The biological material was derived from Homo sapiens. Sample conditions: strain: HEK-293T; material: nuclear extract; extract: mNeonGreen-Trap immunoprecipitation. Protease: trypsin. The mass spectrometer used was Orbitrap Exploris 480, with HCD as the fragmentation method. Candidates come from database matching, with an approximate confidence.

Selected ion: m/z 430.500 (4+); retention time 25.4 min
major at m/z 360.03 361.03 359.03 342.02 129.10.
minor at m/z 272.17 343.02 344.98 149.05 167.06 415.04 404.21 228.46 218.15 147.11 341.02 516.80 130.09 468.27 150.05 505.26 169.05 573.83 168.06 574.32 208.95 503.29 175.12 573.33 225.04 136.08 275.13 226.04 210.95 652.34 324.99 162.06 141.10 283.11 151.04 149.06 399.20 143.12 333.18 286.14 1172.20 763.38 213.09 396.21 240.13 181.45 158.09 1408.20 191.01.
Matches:
* KIVKEAHEPLAVADAK [90%]
Molecular formula: C77H131N21O23
Calculated monoisotopic mass: 1717.9727 Da
Organism: Homo sapiens
Measured neutral mass: 1717.971 Da
Residues the ladder does not order: K1-E8
Fragment matches:
129.10 y1-H2O+
130.09 y1-NH3+
147.11 y1+
218.15 y2+
333.18 y3+
404.21 y4+
468.27 b8++
503.29 y5+
516.80 b9++
573.33 b10++
573.83 b10++ 13C
574.32 y6+